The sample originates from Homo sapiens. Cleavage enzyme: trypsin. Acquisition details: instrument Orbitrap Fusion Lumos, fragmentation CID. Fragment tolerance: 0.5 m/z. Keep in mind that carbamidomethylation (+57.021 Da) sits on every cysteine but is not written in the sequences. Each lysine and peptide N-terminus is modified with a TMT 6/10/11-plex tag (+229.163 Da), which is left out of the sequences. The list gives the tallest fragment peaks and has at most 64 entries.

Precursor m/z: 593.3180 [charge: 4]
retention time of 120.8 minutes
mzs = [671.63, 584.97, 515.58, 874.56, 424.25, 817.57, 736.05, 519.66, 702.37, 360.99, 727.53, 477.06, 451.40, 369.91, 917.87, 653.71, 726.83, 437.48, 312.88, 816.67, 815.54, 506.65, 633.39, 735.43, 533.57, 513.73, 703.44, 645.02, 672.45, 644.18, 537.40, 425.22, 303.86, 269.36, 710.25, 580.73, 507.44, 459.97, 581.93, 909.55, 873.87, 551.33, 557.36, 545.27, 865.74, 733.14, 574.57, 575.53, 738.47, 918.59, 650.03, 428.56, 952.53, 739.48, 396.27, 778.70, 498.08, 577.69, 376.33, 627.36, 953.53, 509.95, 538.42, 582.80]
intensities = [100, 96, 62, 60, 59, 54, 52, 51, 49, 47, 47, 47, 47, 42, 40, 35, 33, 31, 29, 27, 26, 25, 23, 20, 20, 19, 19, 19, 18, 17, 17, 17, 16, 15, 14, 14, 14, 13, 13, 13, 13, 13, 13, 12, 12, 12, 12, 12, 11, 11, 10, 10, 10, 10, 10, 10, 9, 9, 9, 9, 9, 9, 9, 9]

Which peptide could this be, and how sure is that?
GHLSNYQYLLHLNNLADR
Probability: 99%

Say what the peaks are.
269.36 (b3 2+); 312.88 (b4 2+); 360.99 (y3); 369.91 (b5 2+); 396.27 (a2); 424.25 (b2); 425.22 (b2 isotope); 451.40 (b6 2+); 515.58 (b7 2+); 519.66 (b11 3+); 533.57 (y9 2+); 537.40 (b3); 653.71 (b9 2+); 671.63 (y11 2+); 702.37 (y6); 703.44 (y6 isotope); 735.43 (y12 2+); 738.47 (b5); 778.70 (b11 2+); 815.54 (y7); 873.87 (y14 2+); 917.87 (y15 2+); 952.53 (y8)

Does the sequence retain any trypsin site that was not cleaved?
There are none.

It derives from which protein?
Protein FAN (NSMAF, Q92636), residues 308 to 325.

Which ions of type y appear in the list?
y3, y6, y7, y8, y9, y11, y12, y14 and y15.

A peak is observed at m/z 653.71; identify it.
The peak at m/z 653.71 comes from b9 2+, that is, the first 9 residues (GHLSNYQYL), charge 2+.